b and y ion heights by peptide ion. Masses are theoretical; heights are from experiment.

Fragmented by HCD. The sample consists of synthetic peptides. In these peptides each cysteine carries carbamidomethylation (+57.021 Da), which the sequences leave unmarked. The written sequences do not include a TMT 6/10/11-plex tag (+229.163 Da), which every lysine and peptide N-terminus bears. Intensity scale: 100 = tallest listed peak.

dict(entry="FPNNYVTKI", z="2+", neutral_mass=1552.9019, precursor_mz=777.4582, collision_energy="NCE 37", ions=[
    (377.239,100,"b1"),
    (474.291,4,"b2"),
    (489.360,22,"y2"),
    (588.334,3,"b3"),
    (589.343,4,"y8^2"),
    (590.407,49,"y3"),
    (689.476,25,"y4"),
    (702.377,13,"b4"),
    (711.911,10,"b8^2"),
    (852.539,13,"y5"),
    (865.441,15,"b5"),
    (964.509,12,"b6"),
    (966.582,8,"y6"),
    (1065.557,7,"b7"),
    (1080.625,7,"y7"),
    (1177.678,61,"y8")
])

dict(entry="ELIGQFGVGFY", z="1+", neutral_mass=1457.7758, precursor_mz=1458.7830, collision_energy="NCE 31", ions=[
    (329.150,1,"y2"),
    (359.213,39,"b1"),
    (472.297,78,"b2"),
    (485.239,1,"y4"),
    (585.381,75,"b3"),
    (642.402,40,"b4"),
    (689.329,3,"y6"),
    (770.461,100,"b5"),
    (874.409,1,"y8"),
    (917.529,59,"b6"),
    (974.551,99,"b7"),
    (1073.619,60,"b8"),
    (1100.578,1,"y10"),
    (1130.641,37,"b9"),
    (1277.709,20,"b10")
])

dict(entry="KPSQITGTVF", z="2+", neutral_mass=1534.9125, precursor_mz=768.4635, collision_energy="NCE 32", ions=[
    (166.086,2,"y1"),
    (265.155,5,"y2"),
    (506.831,20,"b5^2"),
    (557.355,26,"b6^2"),
    (585.866,36,"b7^2"),
    (587.428,22,"b1"),
    (636.390,100,"b8^2"),
    (685.924,33,"b9^2"),
    (899.571,7,"b4"),
    (949.499,2,"y9"),
    (1012.656,6,"b5"),
    (1113.703,3,"b6"),
    (1170.725,3,"b7"),
    (1271.772,4,"b8")
])

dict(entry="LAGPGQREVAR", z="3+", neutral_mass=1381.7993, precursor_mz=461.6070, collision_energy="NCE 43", ions=[
    (175.119,65,"y1"),
    (246.156,12,"y2"),
    (315.688,2,"y5^2"),
    (343.254,30,"b1"),
    (345.224,21,"y3"),
    (414.291,33,"b2"),
    (455.277,12,"b7^2"),
    (456.754,6,"y8^2"),
    (471.313,100,"b3"),
    (474.267,23,"y4"),
    (485.265,8,"y9^2"),
    (519.798,18,"b8^2"),
    (520.783,21,"y10^2"),
    (568.366,1,"b4"),
    (569.333,7,"b9^2"),
    (604.851,5,"b10^2"),
    (625.387,10,"b5"),
    (753.446,3,"b6")
])

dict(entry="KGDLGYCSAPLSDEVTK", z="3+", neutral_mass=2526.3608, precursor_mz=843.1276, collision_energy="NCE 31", ions=[
    (294.218,1,"b1^2"),
    (376.276,30,"y1"),
    (380.242,52,"b3^2"),
    (436.784,6,"b4^2"),
    (465.295,10,"b5^2"),
    (477.323,64,"y2"),
    (510.792,1,"y7^2"),
    (546.826,19,"b6^2"),
    (559.319,50,"y8^2"),
    (576.392,30,"y3"),
    (587.428,5,"b1"),
    (594.837,5,"y9^2"),
    (626.842,32,"b7^2"),
    (644.450,1,"b2"),
    (670.358,60,"b8^2"),
    (705.434,33,"y4"),
    (705.876,100,"b9^2"),
    (754.403,6,"b10^2"),
    (759.477,12,"b3"),
    (810.945,17,"b11^2"),
    (820.461,31,"y5"),
    (854.461,6,"b12^2"),
    (872.561,4,"b4"),
    (907.493,66,"y6"),
    (911.974,8,"b13^2"),
    (929.582,7,"b5"),
    (976.495,6,"b14^2"),
    (1020.577,16,"y7"),
    (1026.030,3,"b15^2"),
    (1092.645,10,"b6"),
    (1117.630,98,"y8"),
    (1188.667,13,"y9"),
    (1252.676,4,"b7"),
    (1275.699,9,"y10"),
    (1339.708,8,"b8"),
    (1410.745,20,"b9"),
    (1435.730,2,"y11"),
    (1768.899,1,"y14")
])

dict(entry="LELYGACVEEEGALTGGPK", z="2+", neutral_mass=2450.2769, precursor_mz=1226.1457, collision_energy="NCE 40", ions=[
    (343.254,32,"b1"),
    (376.276,13,"y1"),
    (472.297,100,"b2"),
    (473.328,42,"y2"),
    (530.350,25,"y3"),
    (585.381,54,"b3"),
    (587.371,41,"y4"),
    (688.419,33,"y5"),
    (748.444,31,"b4"),
    (801.503,15,"y6"),
    (805.466,31,"b5"),
    (872.540,6,"y7"),
    (876.503,26,"b6"),
    (929.562,16,"y8"),
    (1036.533,24,"b7"),
    (1058.604,7,"y9"),
    (1135.602,11,"b8"),
    (1187.647,6,"y10"),
    (1264.645,12,"b9"),
    (1316.690,5,"y11"),
    (1393.687,8,"b10"),
    (1522.730,6,"b11"),
    (1575.789,2,"y13"),
    (1579.751,5,"b12"),
    (1650.788,5,"b13")
])

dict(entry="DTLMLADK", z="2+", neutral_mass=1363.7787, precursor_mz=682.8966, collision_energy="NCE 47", ions=[
    (345.197,100,"b1"),
    (376.276,81,"y1"),
    (446.245,92,"b2"),
    (491.303,14,"y2"),
    (559.329,74,"b3"),
    (562.340,17,"y3"),
    (675.424,8,"y4"),
    (690.369,45,"b4"),
    (803.453,9,"b5"),
    (806.464,4,"y5"),
    (874.491,2,"b6"),
    (919.548,1,"y6"),
    (989.518,4,"b7"),
    (1020.596,1,"y7")
])

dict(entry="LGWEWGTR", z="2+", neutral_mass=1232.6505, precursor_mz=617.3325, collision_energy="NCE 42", ions=[
    (175.119,100,"y1"),
    (276.167,9,"y2"),
    (333.188,19,"y3"),
    (343.254,48,"b1"),
    (400.276,57,"b2"),
    (519.267,89,"y4"),
    (586.355,57,"b3"),
    (648.310,12,"y5"),
    (715.398,81,"b4"),
    (834.389,6,"y6"),
    (891.411,39,"y7"),
    (901.477,9,"b5"),
    (958.498,11,"b6")
])